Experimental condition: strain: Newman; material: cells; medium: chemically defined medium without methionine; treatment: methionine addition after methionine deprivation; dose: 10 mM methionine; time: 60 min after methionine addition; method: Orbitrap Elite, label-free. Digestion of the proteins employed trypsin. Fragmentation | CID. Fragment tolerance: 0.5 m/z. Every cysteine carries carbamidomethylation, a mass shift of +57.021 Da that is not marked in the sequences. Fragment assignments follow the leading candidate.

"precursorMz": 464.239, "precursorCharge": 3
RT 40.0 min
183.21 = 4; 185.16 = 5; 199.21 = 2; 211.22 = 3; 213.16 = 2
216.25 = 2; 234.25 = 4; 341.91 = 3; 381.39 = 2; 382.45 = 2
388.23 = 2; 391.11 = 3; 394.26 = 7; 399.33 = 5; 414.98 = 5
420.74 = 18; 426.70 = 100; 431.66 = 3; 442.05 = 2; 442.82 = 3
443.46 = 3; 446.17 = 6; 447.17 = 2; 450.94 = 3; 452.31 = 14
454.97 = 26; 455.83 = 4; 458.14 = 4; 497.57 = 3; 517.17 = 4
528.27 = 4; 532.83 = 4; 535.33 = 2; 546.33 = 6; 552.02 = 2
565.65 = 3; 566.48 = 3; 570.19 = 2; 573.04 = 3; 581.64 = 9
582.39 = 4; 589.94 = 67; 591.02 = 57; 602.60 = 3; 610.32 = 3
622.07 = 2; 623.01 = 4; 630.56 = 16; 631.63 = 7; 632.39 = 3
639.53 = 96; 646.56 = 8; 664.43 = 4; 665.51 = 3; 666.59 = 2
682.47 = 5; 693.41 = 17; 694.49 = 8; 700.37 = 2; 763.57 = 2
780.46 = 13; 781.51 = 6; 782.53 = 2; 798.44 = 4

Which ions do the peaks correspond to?
mz,ion
211.22,b2
426.70,y10^3
535.33,y4
610.32,b5
630.56,y10-H2O^2
639.53,y10^2
682.47,y5

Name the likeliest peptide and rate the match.
LPFDHVFHHNK (confident, 99%)

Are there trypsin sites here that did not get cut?
No site was missed.

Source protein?
NADPH-dependent oxidoreductase (nfrA, Q99WJ6), residues 178 to 188.